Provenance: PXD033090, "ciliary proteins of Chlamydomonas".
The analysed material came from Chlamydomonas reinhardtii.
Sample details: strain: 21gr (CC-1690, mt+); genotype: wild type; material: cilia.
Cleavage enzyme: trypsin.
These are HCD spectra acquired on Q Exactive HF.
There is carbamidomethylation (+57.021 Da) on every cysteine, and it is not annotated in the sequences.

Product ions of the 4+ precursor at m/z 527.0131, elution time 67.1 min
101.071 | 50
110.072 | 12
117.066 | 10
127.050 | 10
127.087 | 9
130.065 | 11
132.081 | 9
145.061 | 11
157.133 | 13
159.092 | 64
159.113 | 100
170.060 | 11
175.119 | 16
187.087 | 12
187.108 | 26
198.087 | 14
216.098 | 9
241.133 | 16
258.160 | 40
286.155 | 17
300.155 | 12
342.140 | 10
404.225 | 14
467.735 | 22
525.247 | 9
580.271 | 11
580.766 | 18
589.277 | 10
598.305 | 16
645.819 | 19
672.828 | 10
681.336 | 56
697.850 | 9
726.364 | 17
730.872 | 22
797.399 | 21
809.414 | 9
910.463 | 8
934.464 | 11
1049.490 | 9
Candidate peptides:
1. GSQSVWVALQDHAQGHTQR (0.99)
Monoisotopic mass: 2104.0198 Da; Error: +1.6 ppm; Share of listed intensity explained: 85%; Bond coverage: 12 of 18; Protein: PAS domain-containing protein (CHLRE_08g362100v5, A0A2K3DGM5); Species: Chlamydomonas reinhardtii; Neutral mass: 2104.023 Da
Fragment annotation: 175.119 = y_1 | 404.225 = y_3 | 598.305 = y_5 | 726.364 = y_6 | 797.399 = y_7 | 934.464 = y_8 | 467.735 = y_8^2 | 1049.490 = y_9 | 525.247 = y_9^2 | 589.277 = y_10^2 | 645.819 = y_11^2 | 681.336 = y_12^2 | 730.872 = y_13^2 | 145.061 = b_2 | 580.271 = y_10-H2O^2 | 580.766 = y_10-NH3^2 | 672.828 = y_12-NH3^2 | 127.050 = b_2-H2O | 342.140 = b_4-H2O | 117.066 = a_2 | 159.113 = int. SV-CO | 187.108 = int. SV | 198.087 = int. SQ-H2O | 216.098 = int. SQ | 258.160 = int. VW-CO | 286.155 = int. VW | 101.071 = Q immonium | 110.072 = H immonium | 159.092 = W immonium